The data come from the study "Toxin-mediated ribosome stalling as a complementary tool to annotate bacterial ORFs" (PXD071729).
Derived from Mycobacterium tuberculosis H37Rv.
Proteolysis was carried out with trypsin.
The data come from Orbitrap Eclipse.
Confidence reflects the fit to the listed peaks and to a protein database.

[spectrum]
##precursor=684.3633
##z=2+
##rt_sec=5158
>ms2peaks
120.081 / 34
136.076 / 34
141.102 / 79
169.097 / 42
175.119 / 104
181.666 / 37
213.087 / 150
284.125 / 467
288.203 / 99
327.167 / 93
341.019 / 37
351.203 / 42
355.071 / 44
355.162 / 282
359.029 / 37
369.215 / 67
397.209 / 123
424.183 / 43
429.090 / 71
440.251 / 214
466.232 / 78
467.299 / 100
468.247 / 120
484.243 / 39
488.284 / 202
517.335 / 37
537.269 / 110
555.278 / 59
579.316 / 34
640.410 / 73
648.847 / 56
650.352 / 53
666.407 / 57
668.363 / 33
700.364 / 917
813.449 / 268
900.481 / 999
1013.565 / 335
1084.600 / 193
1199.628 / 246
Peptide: APDALSLPDAELR
Assignment confidence: secure
Modified residues: none
Molecular formula: C59H98N16O21
Mass error: +2.0 ppm
Intensity explained: 87%
Bond coverage: 10 of 12
Fragment ions:
- a(2), 141.102
- b(2), 169.097
- y(1), 175.119
- internal PD, 213.087
- b(3), 284.125
- y(2), 288.203
- a(4), 327.167
- b(4), 355.162
- internal PDAL, 397.209
- a(5), 440.251
- b(5), 468.247
- internal PDALS, 484.243
- y(4), 488.284
- b(6)-H2O, 537.269
- b(6), 555.278
- y(12) 2+, 648.847
- b(7)-H2O, 650.352
- b(7), 668.363
- y(6), 700.364
- y(7), 813.449
- y(8), 900.481
- y(9), 1013.565
- y(10), 1084.600
- y(11), 1199.628